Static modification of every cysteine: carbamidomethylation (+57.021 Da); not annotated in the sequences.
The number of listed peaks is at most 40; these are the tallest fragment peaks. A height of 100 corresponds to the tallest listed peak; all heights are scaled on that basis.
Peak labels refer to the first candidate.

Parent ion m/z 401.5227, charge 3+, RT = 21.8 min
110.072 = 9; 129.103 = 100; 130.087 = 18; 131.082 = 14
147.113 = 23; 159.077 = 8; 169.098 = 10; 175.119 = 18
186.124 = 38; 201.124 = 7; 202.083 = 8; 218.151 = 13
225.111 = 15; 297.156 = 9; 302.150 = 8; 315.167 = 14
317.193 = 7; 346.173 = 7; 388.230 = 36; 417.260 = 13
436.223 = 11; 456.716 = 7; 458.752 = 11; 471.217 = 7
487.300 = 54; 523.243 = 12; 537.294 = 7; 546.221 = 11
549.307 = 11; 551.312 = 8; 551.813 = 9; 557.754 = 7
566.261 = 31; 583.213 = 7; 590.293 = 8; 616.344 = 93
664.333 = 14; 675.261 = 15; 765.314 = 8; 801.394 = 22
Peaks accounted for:
110.072	imm. H
129.103	y1-H2O
130.087	y1-NH3
131.082	a2
147.113	y1
159.077	b2
201.124	y2-NH3
218.151	y2
436.223	y4
456.716	y8-H2O^2+
549.307	y5
566.261	y10^2+
664.333	y6
801.394	y7
Ranking: {"ASNEHDLSMAK": "almost certain"}
Mods: none | Formula: C48H79N15O19S | Precursor error: +5.4 ppm | Backbone bonds with an ion: 8 of 10 | From protein: DCC-interacting protein 13-beta (APPL2, Q8NEU8) | Residues: 136-146 | Residues the ladder does not order: N3-E4, S8-M9

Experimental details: The analysed material came from Homo sapiens. The peptide ions were fragmented by HCD.